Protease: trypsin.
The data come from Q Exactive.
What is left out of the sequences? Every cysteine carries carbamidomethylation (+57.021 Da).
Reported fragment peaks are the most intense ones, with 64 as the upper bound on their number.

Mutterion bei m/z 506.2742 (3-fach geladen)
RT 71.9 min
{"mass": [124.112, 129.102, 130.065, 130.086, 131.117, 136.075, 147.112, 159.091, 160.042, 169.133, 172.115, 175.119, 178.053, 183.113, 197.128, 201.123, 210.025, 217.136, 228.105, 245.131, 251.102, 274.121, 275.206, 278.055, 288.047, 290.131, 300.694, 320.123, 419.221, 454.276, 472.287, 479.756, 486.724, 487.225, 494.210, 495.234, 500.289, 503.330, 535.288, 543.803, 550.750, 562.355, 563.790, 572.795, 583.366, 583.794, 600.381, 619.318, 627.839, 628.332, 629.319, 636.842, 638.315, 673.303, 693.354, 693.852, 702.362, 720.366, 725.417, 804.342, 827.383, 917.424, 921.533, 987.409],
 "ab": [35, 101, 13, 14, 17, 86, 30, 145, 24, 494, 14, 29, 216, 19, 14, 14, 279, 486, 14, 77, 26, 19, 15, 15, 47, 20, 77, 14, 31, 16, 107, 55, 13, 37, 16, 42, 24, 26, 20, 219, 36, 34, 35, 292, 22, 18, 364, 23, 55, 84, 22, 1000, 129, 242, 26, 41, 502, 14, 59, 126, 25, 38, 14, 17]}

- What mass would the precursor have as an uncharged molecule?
  Evaluating 3 × (m/z − 1.00728) gives 1515.801 Da.

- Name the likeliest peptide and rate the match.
  IMWSQRDPSLRK, 0.99

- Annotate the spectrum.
  147.11: y1
503.33: y4
600.38: y5
300.69: y5²⁺
500.29: y8²⁺
543.80: y9²⁺
636.84: y10²⁺
702.36: y11²⁺
245.13: b2
917.42: b7
129.10: y1-H2O
130.09: y1-NH3
535.29: y9-NH3²⁺
627.84: y10-H2O²⁺
628.33: y10-NH3²⁺
693.35: y11-H2O²⁺
693.85: y11-NH3²⁺
217.14: a2
183.11: int(SL-H2O)
201.12: int(SL)
454.28: int(PSLR)
487.23: int(SQRD)
159.09: Imm-W

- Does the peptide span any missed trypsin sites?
  Yes, 2: after R6 and R11.